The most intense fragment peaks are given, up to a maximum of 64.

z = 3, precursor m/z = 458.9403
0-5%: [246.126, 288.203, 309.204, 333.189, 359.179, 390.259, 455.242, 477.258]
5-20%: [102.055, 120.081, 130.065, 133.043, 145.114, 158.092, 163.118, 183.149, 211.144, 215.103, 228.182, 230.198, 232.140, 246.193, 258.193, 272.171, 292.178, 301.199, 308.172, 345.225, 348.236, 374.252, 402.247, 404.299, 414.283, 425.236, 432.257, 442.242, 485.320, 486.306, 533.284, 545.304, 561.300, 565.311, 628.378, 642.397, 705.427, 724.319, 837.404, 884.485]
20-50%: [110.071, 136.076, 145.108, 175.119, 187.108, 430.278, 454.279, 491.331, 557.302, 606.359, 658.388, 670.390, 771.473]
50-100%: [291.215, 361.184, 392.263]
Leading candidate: [iTRAQ4plex]-SEVPLVDVTK[iTRAQ4plex]
Assignment confidence: almost certain, 99%
Modified residues: an iTRAQ 4-plex tag on the N-terminus and an iTRAQ 4-plex tag on K10
Chemical formula: C56[13C]6H107N13[15N]2O19
Precursor mass error: -1.4 ppm
Share of listed intensity explained: 56%
Cleavages seen: 8 of 9
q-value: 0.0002
Neutral mass: 1373.799 Da
Residues whose order the peaks leave open: V3-P4
Fragment matches: 102.055 immonium E, 145.108 intact tag, 183.149 PL-CO internal, 187.108 VD-CO internal, 211.144 PL internal, 215.103 VD internal, 232.140 b1+, 291.215 y1+, 333.189 a2+, 361.184 b2+, 374.252 y2-H2O+, 392.263 y2+, 432.257 a3+, 442.242 b3-H2O+, 491.331 y3+, 557.302 b4+, 606.359 y4+, 642.397 a5+, 670.390 b5+, 705.427 y5+, 884.485 b7+

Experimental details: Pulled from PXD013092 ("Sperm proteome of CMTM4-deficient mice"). Sample species: Mus musculus. Conditions of this sample: material: sperm; itraq mix: Cmtm4 knockout and wild type. The peptides come from proteins digested with trypsin. The mass spectrometer was Q Exactive.